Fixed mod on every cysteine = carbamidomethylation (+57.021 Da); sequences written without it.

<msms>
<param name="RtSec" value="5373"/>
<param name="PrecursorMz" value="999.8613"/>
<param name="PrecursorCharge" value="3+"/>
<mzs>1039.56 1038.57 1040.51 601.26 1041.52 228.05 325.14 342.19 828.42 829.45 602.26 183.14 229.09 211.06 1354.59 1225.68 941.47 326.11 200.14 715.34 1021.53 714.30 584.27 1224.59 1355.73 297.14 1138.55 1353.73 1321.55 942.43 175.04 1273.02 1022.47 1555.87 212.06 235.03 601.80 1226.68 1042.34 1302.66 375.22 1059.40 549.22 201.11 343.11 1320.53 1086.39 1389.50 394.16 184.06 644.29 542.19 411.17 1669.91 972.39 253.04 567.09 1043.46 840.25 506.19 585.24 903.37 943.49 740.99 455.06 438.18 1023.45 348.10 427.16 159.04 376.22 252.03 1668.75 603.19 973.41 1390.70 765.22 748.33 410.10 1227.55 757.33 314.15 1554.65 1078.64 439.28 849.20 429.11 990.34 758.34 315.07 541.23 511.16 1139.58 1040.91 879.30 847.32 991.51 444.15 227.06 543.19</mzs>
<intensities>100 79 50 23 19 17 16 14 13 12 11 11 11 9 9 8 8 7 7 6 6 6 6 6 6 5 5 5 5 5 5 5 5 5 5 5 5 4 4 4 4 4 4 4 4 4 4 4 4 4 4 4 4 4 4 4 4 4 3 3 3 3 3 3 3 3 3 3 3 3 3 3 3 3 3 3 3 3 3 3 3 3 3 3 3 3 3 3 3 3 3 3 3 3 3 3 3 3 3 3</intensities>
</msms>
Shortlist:
1) LNNLSFLYLDHNSLESVPLNLPESLR (prob. 99%)
Chemical formula: C135H213N35O42
Explained intensity: 33%
Backbone bonds with an ion: 13 of 25
Annotated peaks: y1 at 175.04, a2 at 200.14, b2-17 at 211.06, b2 at 228.05, a3 at 314.15, b3-17 at 325.14, b3 at 342.19, y3 at 375.22, b4-17 at 438.18, b5 at 542.19, y5-17 at 584.27, y5 at 601.26, y6 at 714.30, y7 at 828.42, y8 at 941.47, y8+i at 942.43, y9-17 at 1021.53, y9 at 1038.57, b9 at 1078.64, y11 at 1224.59, y12 at 1353.73

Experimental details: Enzymatic digestion was performed using trypsin. Fragmentation: HCD. Fragment tolerance: 0.5 m/z.